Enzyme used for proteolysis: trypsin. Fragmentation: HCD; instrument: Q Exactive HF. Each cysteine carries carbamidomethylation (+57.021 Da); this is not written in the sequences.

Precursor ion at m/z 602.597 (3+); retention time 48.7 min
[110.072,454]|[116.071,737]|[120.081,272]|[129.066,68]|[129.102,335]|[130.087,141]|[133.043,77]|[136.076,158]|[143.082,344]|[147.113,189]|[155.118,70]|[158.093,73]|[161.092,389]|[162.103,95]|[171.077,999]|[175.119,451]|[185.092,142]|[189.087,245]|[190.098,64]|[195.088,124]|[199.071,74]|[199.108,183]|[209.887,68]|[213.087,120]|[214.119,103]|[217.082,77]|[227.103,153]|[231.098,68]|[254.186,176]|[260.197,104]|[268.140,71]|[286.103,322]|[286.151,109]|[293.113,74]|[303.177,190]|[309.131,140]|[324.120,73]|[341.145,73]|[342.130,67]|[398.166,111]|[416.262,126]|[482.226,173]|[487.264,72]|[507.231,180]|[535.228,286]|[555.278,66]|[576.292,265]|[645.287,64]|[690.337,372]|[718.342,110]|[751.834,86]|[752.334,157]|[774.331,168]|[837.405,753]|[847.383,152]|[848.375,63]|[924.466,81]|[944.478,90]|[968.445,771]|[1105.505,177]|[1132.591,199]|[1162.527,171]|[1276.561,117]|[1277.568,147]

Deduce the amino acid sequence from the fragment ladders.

The neutral mass is 1804.769 Da for the 3+ precursor at m/z 602.597.

Beginning at water plus a proton (19.018), read the y ions from the C-terminus:
y1 175.119: +156.101 = R
y2 303.177: +128.058 = Q
y3 416.262: +113.085 = L/I
y4 576.292: +160.030 = C(+57.02)
y5 690.337: +114.045 = N
y6 837.405: +147.068 = F
y7 968.445: +131.040 = M
y8 1105.505: +137.060 = H
y9 1162.527: +57.022 = G
y10 1276.561: +114.034 = N
Mass difference, last y ion to MH+: 529.22 = a gap, not read here

Reading, N- to C-terminus: [529.22]NGHMFNCLQR (unresolved stretches are given as masses). Each L may be isoleucine.

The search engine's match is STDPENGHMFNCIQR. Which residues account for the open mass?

- STDPE: calculated 529.202, observed 529.22
Whole peptide: calculated 1804.762 Da, measured 1804.769.

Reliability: 0.99
Peak identities:
- y1 +R, 175.119
- y2 +Q, 303.177
- y3 +I, 416.262
- y4 +C, 576.292
- y5 +N, 690.337
- y6 +F, 837.405
- y7 +M, 968.445
- y8 +H, 1105.505
- y9 +G, 1162.527
- y10 +N, 1276.561
- y12^2 +PE, 751.834
- b2 +ST, 189.087
- y1-NH3, 158.093
- y2-NH3, 286.151
- b2-H2O, 171.077
- b3-H2O, 286.103
- a2, 161.092
- DP-CO internal, 185.092
- GH internal, 195.088
- TD-H2O internal, 199.071
- PE-CO internal, 199.108
- DP internal, 213.087
- TD internal, 217.082
- PE internal, 227.103
- NGH internal, 309.131
- DPE-H2O internal, 324.120
- PEN internal, 341.145
- DPE internal, 342.130
- PENG internal, 398.166
- PENGH internal, 535.228
- imm(H), 110.072
- imm(F), 120.081
- imm(C(cam)), 133.043
- y10+i, 1277.568